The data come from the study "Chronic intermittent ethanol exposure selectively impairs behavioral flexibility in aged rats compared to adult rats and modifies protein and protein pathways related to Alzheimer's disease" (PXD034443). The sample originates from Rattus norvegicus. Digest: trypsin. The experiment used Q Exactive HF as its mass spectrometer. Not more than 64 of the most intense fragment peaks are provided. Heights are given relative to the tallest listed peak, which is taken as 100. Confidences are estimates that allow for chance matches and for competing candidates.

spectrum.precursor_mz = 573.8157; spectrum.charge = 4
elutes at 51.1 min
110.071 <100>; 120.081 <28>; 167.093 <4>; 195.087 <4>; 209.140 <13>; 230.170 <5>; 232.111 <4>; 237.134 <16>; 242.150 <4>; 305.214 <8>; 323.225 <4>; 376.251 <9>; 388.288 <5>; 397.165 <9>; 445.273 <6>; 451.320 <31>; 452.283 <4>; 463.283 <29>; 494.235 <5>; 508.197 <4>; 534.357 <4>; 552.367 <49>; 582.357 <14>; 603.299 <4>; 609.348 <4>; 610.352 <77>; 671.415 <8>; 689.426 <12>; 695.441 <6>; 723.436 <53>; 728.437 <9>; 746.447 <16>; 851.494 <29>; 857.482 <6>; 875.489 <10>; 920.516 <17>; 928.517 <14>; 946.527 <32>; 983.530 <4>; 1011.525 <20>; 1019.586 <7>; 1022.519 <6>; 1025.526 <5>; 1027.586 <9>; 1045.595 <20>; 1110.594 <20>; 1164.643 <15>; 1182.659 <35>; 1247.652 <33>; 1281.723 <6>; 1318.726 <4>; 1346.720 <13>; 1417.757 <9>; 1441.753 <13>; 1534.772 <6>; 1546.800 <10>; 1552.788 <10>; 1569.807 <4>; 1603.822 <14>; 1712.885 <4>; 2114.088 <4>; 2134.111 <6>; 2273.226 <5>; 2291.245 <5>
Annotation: 110.071 = immonium H | 120.081 = immonium F | 167.093 = int. GH-CO | 195.087 = int. GH | 209.140 = int. VH-CO | 237.134 = int. VH | 242.150 = int. LQ | 305.214 = cleaved tag | 376.251 = b1 | 397.165 = int. C[Carbamidomethyl]VH | 445.273 = b2-H2O | 451.320 = y1 | 463.283 = b2 | 534.357 = y2-H2O | 552.367 = y2 | 582.357 = a3 | 610.352 = b3 | 671.415 = y3-H2O | 689.426 = y3 | 695.441 = a4 | 723.436 = b4 | 728.437 = y4-H2O | 746.447 = y4 | 851.494 = b5 | 857.482 = y5-H2O | 875.489 = y5 | 928.517 = y6-H2O | 946.527 = y6 | 983.530 = a6 | 1011.525 = b6 | 1027.586 = y7-H2O | 1045.595 = y7 | 1110.594 = b7 | 1164.643 = y8-H2O | 1182.659 = y8 | 1247.652 = b8 | 1281.723 = y9 | 1318.726 = a9 | 1346.720 = b9 | 1417.757 = b10 | 1441.753 = y10 | 1546.800 = b11 | 1552.788 = y11-NH3 | 1569.807 = y11 | 1603.822 = b12
Match: [TMTpro]-ASFLQC[Carbamidomethyl]VHVAEGHTK[TMTpro], probability 0.99
Molecular formula: C89[13C]14H164N24[15N]4O28S
Theoretical neutral mass: 2291.2342 Da
Precursor error: -0.2 ppm
Matched intensity: 89%
Protein's organism: Rattus norvegicus
Measured neutral mass: 2291.234 Da
Stretches of unproven order: none